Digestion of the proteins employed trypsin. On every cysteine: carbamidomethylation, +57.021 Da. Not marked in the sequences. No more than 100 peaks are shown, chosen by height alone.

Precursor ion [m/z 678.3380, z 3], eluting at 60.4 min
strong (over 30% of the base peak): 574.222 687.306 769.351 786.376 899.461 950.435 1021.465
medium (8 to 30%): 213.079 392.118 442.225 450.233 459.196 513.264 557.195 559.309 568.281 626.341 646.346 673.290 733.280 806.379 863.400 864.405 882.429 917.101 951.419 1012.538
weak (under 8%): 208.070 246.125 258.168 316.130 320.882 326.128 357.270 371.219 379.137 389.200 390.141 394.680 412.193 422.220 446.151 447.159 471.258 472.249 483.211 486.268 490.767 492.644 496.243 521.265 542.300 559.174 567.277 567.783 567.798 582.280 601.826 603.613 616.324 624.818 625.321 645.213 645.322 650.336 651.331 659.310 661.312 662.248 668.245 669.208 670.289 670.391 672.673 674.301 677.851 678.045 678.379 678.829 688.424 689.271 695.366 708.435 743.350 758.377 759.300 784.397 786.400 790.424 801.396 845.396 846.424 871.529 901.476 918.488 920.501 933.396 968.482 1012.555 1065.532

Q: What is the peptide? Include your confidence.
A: {"CIANDIVIIASGCSAQAAAK": 0.99}

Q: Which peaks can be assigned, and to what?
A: 786.376 = b7, 574.222 = b5, 687.306 = b6, 899.461 = b8, 950.435 = y10, 1021.465 = y11, 769.351 = b7-NH3, 863.400 = y9, 864.405 = y9 iso1, 559.309 = y6, 646.346 = y7, 557.195 = b5-NH3, 806.379 = y8, 459.196 = b4, 442.225 = internal NDIV, 392.118 = internal SGCS, 882.429 = b8-NH3, 542.300 = y6-NH3, 670.289 = b6-NH3, 659.310 = a6, 447.159 = internal CSAQ, 394.680 = y8-H2O++, 246.125 = a2, 933.396 = y10-NH3, 471.258 = y5-NH3, 1012.555 = b9, 567.783 = y12++, 672.673 = prec-NH3+++, 845.396 = y9-H2O, 758.377 = a7

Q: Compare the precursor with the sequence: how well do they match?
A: The calculated m/z comes out at 678.3433, for an error of -7.9 ppm.

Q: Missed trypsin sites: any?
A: No.